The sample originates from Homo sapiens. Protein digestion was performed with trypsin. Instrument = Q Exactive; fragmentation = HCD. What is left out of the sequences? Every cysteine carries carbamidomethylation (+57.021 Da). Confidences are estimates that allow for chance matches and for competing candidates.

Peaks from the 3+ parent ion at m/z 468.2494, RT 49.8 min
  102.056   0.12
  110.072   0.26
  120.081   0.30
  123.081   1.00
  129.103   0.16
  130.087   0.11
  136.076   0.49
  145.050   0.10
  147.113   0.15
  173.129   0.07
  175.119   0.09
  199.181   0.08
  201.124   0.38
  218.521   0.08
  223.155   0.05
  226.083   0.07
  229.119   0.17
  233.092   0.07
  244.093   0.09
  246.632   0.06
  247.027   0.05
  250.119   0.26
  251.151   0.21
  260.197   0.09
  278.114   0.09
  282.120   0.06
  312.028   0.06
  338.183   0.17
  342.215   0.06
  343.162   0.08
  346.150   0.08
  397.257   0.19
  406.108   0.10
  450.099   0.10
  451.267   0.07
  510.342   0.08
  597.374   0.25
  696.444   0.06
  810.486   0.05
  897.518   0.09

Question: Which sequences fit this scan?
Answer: VENYSNVSIHLK
Confidence: 0.99
Other candidates: nothing close

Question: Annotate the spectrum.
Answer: Imm-E (102.06); Imm-H (110.07); y1-H2O+ (129.10); y1-NH3+ (130.09); Imm-Y (136.08); y1+ (147.11); a2+ (201.12); int. IH-CO (223.16); int. EN-H2O (226.08); b2+ (229.12); int. EN (244.09); int. NY-CO (250.12); int. IH (251.15); y2+ (260.20); int. NY (278.11); int. SIH (338.18); b3+ (343.16); y3+ (397.26); int. SIHL (451.27); y4+ (510.34); y5+ (597.37); y6+ (696.44); y7+ (810.49); y8+ (897.52)